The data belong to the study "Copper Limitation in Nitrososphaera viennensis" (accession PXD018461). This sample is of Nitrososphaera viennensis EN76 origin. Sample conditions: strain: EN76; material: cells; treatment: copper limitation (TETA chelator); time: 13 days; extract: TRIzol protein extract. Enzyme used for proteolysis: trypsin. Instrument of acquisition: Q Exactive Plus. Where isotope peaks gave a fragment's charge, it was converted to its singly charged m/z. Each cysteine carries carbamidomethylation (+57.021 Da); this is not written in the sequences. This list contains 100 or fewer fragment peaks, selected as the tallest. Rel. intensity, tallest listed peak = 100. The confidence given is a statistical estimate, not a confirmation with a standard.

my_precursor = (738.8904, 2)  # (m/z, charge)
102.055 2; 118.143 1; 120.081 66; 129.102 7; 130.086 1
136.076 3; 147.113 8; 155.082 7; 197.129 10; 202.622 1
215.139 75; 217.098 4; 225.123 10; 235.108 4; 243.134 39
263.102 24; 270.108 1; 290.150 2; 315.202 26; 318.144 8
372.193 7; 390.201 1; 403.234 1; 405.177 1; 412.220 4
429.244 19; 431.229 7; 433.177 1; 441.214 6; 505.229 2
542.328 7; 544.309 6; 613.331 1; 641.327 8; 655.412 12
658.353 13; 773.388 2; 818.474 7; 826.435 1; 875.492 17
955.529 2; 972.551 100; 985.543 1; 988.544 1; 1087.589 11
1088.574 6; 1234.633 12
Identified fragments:
972.551	y9+
215.139	a2+
120.081	imm. F
243.134	b2+
315.202	y3+
263.102	int. FD
429.244	y4+
875.492	y8+
658.353	int. PGYLLN
655.412	y6+
1234.633	y11+
1087.589	y10+
225.123	b2-H2O+
318.144	int. PGY
147.113	y1+
818.474	y7+
542.328	y5+
129.102	y1-H2O+
431.229	int. PGYL
372.193	b3-H2O+
155.082	int. PG
544.309	int. PGYLL
412.220	y4-NH3+
235.108	int. FD-CO
136.076	imm. Y
505.229	b4+
102.055	a1+
955.529	y9-NH3+
390.201	b3+
130.086	y1-NH3+
270.108	int. DPG
ID: ELFDPGYLLNPAK (near certain, 99%)
PTMs: none
Elemental formula: C70H105N15O20
Mass error: +0.1 ppm
Explained intensity: 91%
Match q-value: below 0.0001
Protein: D-lactate dehydrogenase (cytochrome) (NVIE_003810, A0A060HG47)
Taxon: Nitrososphaera viennensis
Precursor neutral mass: 1475.766 Da
Order not fixed by the main ion series: E1-L2, P11-A12